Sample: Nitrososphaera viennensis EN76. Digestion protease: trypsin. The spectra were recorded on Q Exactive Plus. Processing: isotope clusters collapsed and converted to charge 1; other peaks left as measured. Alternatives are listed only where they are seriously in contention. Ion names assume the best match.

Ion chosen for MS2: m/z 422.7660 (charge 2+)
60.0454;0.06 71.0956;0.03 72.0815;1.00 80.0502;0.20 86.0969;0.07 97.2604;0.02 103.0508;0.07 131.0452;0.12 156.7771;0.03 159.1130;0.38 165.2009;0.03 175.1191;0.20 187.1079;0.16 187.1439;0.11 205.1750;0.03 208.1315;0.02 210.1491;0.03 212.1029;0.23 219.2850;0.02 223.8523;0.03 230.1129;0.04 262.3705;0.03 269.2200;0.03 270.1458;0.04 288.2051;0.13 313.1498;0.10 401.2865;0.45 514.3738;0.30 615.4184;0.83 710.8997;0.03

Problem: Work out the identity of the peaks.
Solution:
175.1191,y1 +R
288.2051,y2 +L
401.2865,y3 +L
187.1079,b2 +SV
60.0454,a1
159.1130,a2
72.0815,immonium V
86.0969,immonium L/I

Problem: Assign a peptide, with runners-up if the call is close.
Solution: SVASVLLR 0.98